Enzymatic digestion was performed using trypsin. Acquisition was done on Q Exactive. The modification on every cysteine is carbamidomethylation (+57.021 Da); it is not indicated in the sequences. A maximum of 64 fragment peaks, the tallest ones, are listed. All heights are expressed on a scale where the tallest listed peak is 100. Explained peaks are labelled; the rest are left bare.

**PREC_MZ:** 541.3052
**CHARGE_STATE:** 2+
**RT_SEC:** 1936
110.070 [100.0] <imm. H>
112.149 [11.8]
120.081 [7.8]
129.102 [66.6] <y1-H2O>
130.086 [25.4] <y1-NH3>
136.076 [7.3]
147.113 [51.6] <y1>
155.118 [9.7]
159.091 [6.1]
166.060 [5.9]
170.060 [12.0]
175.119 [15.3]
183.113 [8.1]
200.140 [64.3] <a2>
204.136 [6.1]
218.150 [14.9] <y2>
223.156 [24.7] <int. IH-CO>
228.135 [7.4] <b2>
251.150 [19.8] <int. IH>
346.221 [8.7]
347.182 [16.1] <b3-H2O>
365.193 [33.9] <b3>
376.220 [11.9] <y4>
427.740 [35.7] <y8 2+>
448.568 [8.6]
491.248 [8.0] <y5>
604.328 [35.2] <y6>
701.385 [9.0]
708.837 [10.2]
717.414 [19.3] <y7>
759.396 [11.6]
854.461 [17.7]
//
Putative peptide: NIHILDGTAK
ID confidence: confident
Modifications: none | Calculated mass: 1080.5928 Da | Mass error: +2.9 ppm | Backbone bonds with an ion: 7 of 9 | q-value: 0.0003 | Source protein: Glucosamine-6-phosphate deaminase (nagB, S6A2Z1) | Protein positions: 103-112